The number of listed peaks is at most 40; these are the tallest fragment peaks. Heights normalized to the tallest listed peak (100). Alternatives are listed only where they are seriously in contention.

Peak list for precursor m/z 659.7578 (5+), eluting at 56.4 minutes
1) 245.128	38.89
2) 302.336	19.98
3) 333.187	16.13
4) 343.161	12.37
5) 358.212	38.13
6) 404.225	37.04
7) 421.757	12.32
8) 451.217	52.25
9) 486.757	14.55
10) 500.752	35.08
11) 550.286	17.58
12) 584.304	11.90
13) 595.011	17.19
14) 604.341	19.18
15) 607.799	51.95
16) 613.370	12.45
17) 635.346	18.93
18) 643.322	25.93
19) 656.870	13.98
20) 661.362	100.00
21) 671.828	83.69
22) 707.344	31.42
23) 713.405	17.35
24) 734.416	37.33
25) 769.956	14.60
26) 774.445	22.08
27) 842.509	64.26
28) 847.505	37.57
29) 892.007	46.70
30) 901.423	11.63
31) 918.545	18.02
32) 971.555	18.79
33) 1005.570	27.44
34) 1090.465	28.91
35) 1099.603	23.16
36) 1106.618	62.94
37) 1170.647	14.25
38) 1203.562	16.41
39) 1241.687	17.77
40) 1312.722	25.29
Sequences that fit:
1) HNEHLAQAVVDAGAVPFLIAAAQEPELSLKR (secure, 99%)
Modified residues: none
Molecular formula: C147H236N42O44
Theoretical neutral mass: 3293.7521 Da
Error: +0.2 ppm
Share of listed intensity explained: 61%
Bond coverage: 16 of 30
Source protein: Axoneme central apparatus protein (QR46_0769, A0A132NYU0)
Organism: Giardia duodenalis
Neutral mass: 3293.753 Da
Assigned peaks:
m/z 671.828: b13++
m/z 842.509: y7+
m/z 451.217: b8++
m/z 607.799: b11++
m/z 892.007: y16++
m/z 245.128: PF internal
m/z 358.212: PFL internal
m/z 500.752: b9++
m/z 707.344: b14++
m/z 1005.570: y19++
m/z 643.322: b12++
m/z 1312.722: y12+
m/z 1099.603: y9+
m/z 971.555: y8+
m/z 1241.687: y11+
m/z 550.286: b10++
m/z 713.405: y13++
m/z 595.011: y16+++
m/z 769.956: y14++
m/z 1170.647: y10+
m/z 656.870: y12++
m/z 613.370: PFLIAA internal
m/z 343.161: b6-NH3++
m/z 421.757: y7++
m/z 901.423: b8+

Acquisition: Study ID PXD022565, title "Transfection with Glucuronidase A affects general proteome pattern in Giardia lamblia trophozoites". The sample is from Giardia duodenalis assemblage B. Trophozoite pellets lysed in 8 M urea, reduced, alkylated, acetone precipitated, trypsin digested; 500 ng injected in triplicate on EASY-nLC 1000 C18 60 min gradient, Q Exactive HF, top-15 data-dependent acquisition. Experimental condition: strain: WBC6; material: trophozoites; genotype: wild type (untransfected); medium: modified TYI-S-33. Proteins were subjected to digestion with trypsin. The measurements used Q Exactive HF as the mass spectrometer and HCD for fragmentation.